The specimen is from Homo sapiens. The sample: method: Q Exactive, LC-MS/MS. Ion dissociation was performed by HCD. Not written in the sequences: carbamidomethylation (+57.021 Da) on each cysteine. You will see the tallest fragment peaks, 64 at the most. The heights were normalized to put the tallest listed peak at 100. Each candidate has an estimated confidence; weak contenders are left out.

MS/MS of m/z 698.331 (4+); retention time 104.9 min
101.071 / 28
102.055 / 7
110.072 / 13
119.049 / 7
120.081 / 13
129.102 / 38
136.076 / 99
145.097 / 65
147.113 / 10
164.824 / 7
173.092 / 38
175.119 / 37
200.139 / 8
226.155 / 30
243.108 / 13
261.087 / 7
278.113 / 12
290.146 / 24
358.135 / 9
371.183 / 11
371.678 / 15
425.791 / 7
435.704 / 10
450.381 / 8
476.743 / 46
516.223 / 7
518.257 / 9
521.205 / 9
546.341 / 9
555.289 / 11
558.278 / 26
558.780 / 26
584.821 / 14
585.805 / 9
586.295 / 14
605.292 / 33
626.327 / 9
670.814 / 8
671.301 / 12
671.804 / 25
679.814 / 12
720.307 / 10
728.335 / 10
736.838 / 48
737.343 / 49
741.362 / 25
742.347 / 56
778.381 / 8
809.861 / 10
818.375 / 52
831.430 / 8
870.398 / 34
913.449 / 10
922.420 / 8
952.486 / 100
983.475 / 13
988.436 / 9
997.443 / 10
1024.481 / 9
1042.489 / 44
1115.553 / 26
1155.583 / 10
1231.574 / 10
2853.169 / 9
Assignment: TAPKPTMADELYNQDYPIHSVEDR - 99%
Calculated monoisotopic mass: 2789.2967 Da; Explained intensity: 73%; Bonds covered: 13 of 23; Organism: Homo sapiens
Ion assignments:
101.071  immonium Q
102.055  immonium E
110.072  immonium H
136.076  immonium Y
145.097  a2
173.092  b2
175.119  y1
226.155  int PK
243.108  int NQ
278.113  int YN
290.146  y2
358.135  int NQD
371.678  y6^2+
476.743  y8^2+
518.257  y4
558.278  y9^2+
558.780  y9^2+ M+1
605.292  y5
670.814  y11-H2O^2+
671.301  y11-NH3^2+
679.814  y11^2+
728.335  y12-NH3^2+
736.838  y12^2+
737.343  y12^2+ M+1
742.347  y6
809.861  y13-NH3^2+
818.375  y13^2+
913.449  b9
952.486  y8
988.436  y16-NH3^2+
1024.481  b10-H2O
1042.489  b10
1115.553  y9
1155.583  b11